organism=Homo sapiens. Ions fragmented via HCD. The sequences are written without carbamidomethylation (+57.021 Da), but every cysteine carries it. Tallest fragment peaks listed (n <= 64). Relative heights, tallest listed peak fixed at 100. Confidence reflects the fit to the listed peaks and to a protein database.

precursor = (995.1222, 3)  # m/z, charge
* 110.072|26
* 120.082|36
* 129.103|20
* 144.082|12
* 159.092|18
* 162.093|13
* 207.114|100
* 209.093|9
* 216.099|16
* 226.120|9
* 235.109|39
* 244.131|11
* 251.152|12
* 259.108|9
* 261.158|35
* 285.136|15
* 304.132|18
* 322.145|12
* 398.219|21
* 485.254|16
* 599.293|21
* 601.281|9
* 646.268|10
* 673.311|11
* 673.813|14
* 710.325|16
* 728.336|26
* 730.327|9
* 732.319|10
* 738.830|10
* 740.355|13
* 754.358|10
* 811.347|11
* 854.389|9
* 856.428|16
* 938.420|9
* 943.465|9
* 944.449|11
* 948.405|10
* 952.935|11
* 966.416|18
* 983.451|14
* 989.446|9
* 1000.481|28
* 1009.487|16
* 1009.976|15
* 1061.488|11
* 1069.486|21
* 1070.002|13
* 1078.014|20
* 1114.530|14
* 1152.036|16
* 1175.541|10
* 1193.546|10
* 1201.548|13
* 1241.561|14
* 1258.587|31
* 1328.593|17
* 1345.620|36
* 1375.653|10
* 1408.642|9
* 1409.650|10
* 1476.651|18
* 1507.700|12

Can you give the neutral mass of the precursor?
M = (m/z − 1.00728) × 3 = 2982.345 Da.

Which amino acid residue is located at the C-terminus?
Lysine, symbol K.

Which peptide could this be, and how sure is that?
SFSSSWFHLNTNVMSGSNGSKENSHNK, 99%

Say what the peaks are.
261.158 → y2
398.219 → y3
485.254 → y4
599.293 → y5
728.336 → y6
856.428 → y7
943.465 → y8
1000.481 → y9
1114.530 → y10
1201.548 → y11
601.281 → y11++
1258.587 → y12
1345.620 → y13
673.311 → y13++
1476.651 → y14
738.830 → y14++
952.935 → y18++
1009.487 → y19++
1078.014 → y20++
235.109 → b2
322.145 → b3
966.416 → b8
1193.546 → b10
1408.642 → b12
1507.700 → b13
754.358 → b13++
129.103 → y1-H2O
244.131 → y2-NH3
710.325 → y6-H2O
983.451 → y9-NH3
1241.561 → y12-NH3
1328.593 → y13-NH3
730.327 → y14-NH3++
1069.486 → y20-NH3++
304.132 → b3-H2O
811.347 → b7-H2O
948.405 → b8-H2O
1061.488 → b9-H2O
1175.541 → b10-H2O
854.389 → b15-H2O++
207.114 → a2
938.420 → a8
989.446 → parent-NH3+++
216.099 → NT internal
251.152 → HL internal
259.108 → GSN internal
285.136 → FH internal
110.072 → imm. H
120.082 → imm. F
159.092 → imm. W
673.813 → y13++ M+1
1409.650 → b12 M+1

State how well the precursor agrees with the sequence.
Theoretical m/z 995.1178; mass error +4.5 ppm.